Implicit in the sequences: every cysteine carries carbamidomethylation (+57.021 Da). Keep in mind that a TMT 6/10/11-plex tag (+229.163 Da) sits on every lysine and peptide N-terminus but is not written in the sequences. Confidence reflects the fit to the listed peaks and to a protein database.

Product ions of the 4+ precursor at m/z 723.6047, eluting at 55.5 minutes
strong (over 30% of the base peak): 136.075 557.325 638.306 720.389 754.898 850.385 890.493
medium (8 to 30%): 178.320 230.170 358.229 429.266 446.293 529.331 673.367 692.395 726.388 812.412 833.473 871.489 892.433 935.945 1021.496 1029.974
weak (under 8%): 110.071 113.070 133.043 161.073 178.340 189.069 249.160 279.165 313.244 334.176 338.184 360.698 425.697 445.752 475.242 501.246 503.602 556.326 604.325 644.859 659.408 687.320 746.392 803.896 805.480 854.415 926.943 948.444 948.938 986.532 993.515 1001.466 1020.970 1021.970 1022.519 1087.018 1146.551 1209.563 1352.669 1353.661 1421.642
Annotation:
m/z 338.184: y2
m/z 501.246: y3
m/z 638.306: y4
m/z 850.385: y6
m/z 425.697: y6 2+
m/z 604.325: y7 2+
m/z 726.388: y9 2+
m/z 754.898: y10 2+
m/z 503.602: y10 3+
m/z 812.412: y11 2+
m/z 892.433: y12 2+
m/z 935.945: y13 2+
m/z 1001.466: y14 2+
m/z 1029.974: y15 2+
m/z 358.229: b1
m/z 429.266: b2
m/z 557.325: b3
m/z 720.389: b4
m/z 833.473: b5
m/z 890.493: b6
m/z 803.896: y11-NH3 2+
m/z 926.943: y13-H2O 2+
m/z 1020.970: y15-H2O 2+
m/z 529.331: a3
m/z 692.395: a4
m/z 805.480: a5
m/z 161.073: GM-CO internal
m/z 189.069: GM internal
m/z 334.176: YLG internal
m/z 659.408: GPFK internal
m/z 110.071: Imm-H
m/z 133.043: Imm-C(cam)
m/z 136.075: Imm-Y
m/z 230.170: intact tag
Rank 1: QAQYLGMSCDGPFKPDHYRY (0.99)
Chemical formula: C124[13C]8H193N31[15N]2O36S2; Calculated monoisotopic mass: 2890.3937 Da; Precursor mass error: -1.4 ppm; Intensity explained: 82%; Bond coverage: 16 of 19; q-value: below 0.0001; From protein: Adenosylhomocysteinase (AHCY, P23526); Protein positions: 413-432; Neutral mass: 2890.390 Da; Stretches of unproven order: P12-F13, P15-D16, R19-Y20

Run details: The biological material was derived from Homo sapiens. Sample details: material: cultured cells. The enzyme used for digestion was trypsin. The mass spectrometer used was Orbitrap Fusion Lumos, with HCD as the fragmentation method.